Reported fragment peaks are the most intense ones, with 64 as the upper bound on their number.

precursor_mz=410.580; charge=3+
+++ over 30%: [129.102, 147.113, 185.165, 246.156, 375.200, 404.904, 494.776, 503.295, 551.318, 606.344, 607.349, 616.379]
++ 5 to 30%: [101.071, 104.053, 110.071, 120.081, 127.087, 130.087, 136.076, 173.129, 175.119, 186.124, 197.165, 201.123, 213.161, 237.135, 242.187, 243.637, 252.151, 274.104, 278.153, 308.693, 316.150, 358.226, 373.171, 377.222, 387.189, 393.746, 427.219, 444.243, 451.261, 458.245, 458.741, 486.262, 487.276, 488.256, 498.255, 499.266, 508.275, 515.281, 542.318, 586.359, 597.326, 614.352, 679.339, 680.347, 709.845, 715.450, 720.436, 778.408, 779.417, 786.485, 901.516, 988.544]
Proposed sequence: KLSDAVIKEAR
Confidence in the match: 0.99
Not ruled out: none
Mods: none | Chemical formula: C53H96N16O17 | Share of listed intensity explained: 61% | Protein match: Phosphoribosylformylglycinamidine synthase subunit PurL (purL, Q6M0T9) | Protein's organism: Methanococcus maripaludis | Order not shown by the fragments: none
Matched peaks: internal-LS-CO (173.129), y1 (175.119), internal-VI-CO (185.165), internal-LS (201.123), internal-VI (213.161), b2 (242.187), y4-NH3++ (243.637), y2 (246.156), y4++ (252.151), internal-SDA (274.104), y5++ (308.693), internal-LSD (316.150), y6++ (358.226), internal-SDAV (373.171), y3 (375.200), internal-LSDA (387.189), y7++ (393.746), parent-NH3+++ (404.904), b4-NH3 (427.219), b4 (444.243), y8++ (451.261), y9++ (494.776), b5-NH3 (498.255), y4 (503.295), b5 (515.281), y10-H2O++ (542.318), y10++ (551.318), a6 (586.359), b6-NH3 (597.326), b6 (614.352), y5 (616.379), y6 (715.450), y7 (786.485), y8 (901.516), y9 (988.544)

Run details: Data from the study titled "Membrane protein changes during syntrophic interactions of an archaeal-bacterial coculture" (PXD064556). The study's record names Nitratidesulfovibrio vulgaris str. Hildenborough and Methanococcus maripaludis S2. The sample: treatment: monoculture; material: whole cells; medium: CCMA medium, anaerobic, 37 °C; time: stationary phase. Protease used: trypsin. Acquired on Orbitrap Exploris 480 with HCD.